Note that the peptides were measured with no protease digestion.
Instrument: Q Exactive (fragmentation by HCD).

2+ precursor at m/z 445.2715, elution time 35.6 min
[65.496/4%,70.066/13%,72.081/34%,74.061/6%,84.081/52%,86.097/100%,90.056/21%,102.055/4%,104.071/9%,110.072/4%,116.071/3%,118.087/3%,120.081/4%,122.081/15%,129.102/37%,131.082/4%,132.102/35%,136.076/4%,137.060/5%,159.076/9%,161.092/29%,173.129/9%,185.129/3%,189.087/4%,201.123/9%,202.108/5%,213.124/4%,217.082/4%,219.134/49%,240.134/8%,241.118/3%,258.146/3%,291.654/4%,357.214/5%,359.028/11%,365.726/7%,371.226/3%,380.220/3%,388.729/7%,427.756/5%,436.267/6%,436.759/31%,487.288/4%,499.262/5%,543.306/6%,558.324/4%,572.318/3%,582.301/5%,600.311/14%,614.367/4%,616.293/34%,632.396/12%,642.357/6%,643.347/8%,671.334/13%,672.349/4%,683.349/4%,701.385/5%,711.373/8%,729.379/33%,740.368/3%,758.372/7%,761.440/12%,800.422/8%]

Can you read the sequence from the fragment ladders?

The precursor ion (m/z 445.2715, charge 2+) has a neutral mass of 888.528 Da.

The y series goes from the C-terminus, and its starting value is water plus a proton (19.018):
y1 132.102: +113.084 = L/I
y2 219.134: +87.032 = S
y ion 632.396: +413.262 = residues not identified by this step
y ion 761.440: +129.044 = E
From the last y ion up to MH+: 128.10 = K

Reading the b ions from the N-terminus, with a proton (1.007) as the start:
b2 258.146: +257.139 = a gap consistent with E + K, or R + T
b4 487.288: +229.142 = a gap consistent with K + T
b5 558.324: +71.036 = A
The whole peptide (MH+ - H2O) lies 313.20 above the last b ion, matching residues not identified by this step

Between the cleavages of b 558.324 and y 219.134, by the precursor mass: 113.09 = L/I

Combined: KE<gap 229.142>ALSL. These steps give only the mass of each gap. L stands for leucine or isoleucine, which have the same mass.

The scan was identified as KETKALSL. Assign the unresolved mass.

Gap 229.142 -> TK (229.143)
Total: 888.528 Da calculated, 888.528 Da from the precursor.

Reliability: 99%
Assignments:
- 74.06: immonium T
- 84.08: immonium K-17
- 86.10: immonium L/I
- 102.06: immonium E
- 132.10: y1
- 201.12: y2-18
- 219.13: y2
- 240.13: b2-18
- 241.12: b2-17
- 258.15: b2
- 436.27: parent-18^2+
- 436.76: parent-17^2+
- 487.29: b4
- 558.32: b5
- 632.40: y6
- 761.44: y7